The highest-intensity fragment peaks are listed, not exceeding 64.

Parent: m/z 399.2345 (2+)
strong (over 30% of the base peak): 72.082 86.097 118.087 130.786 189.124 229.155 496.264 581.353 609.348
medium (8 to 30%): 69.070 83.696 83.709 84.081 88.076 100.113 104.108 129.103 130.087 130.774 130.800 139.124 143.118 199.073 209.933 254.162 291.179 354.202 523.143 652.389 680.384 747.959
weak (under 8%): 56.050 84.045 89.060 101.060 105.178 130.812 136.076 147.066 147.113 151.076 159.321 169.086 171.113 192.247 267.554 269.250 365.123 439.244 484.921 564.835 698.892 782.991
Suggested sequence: RPGQGIAV (confidence 0.98)
Modifications: none | Chemical formula: C34H60N12O10 | Calculated monoisotopic mass: 796.4555 Da | Precursor mass error: -1.4 ppm | Share of listed intensity explained: 54% | Bonds covered: 5 of 7 | Protein's organism: Homo sapiens | Neutral mass: 796.454 Da | Order not shown by the fragments: R1-P2, G3-Q4
Fragment matches:
ion	m/z
imm V	72.082
imm Q-NH3	84.045
imm L/I	86.097
y1	118.087
y2-H2O	171.113
y2	189.124
b2	254.162
b4	439.244
b5	496.264
a6	581.353
b6	609.348
a7	652.389
b7	680.384

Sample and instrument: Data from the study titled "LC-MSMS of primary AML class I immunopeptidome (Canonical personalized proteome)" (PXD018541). The sample originates from Homo sapiens. Sample conditions: material: leukemic blasts; clinical group: acute myeloid leukemia; extract: MHC class I peptides. Measurement was carried out with no protease digestion. For these measurements the instrument was Q Exactive HF.